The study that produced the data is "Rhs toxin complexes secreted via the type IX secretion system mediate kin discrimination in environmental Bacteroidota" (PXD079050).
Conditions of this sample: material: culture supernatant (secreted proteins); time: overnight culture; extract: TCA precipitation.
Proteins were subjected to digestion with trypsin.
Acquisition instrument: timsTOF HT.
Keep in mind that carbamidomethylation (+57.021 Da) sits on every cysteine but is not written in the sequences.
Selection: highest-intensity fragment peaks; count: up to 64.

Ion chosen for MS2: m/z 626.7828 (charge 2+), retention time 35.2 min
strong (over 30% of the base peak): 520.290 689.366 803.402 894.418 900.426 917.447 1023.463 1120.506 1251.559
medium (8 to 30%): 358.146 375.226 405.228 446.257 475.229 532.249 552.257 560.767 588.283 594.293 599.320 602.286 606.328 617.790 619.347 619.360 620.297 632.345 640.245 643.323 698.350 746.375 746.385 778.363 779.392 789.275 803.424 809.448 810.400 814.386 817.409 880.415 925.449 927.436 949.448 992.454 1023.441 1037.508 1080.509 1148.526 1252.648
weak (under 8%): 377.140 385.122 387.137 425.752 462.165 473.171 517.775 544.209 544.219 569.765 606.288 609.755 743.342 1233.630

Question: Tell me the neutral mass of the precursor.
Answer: First m/z − 1.00728, then × 2: 1251.551 Da.

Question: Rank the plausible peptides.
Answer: DGYNGGGWADLK
Estimated probability: 0.99

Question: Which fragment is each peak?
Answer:
375.226 y3
446.257 y4
632.345 y5
689.366 y6
746.385 y7
803.402 y8
917.447 y9
1080.509 y10
900.426 y9-17
532.249 y10-17^2
1120.506 y11-17
560.767 y11-17^2

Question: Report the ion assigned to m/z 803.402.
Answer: m/z 803.402: y8, the last 8 residues (GGGWADLK), charge 1+.

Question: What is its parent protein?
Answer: Rhodanese-like domain-containing protein (D1632_14205, A0A3M7L805), residues 78 to 89 (other genes whose proteins hold it: 1).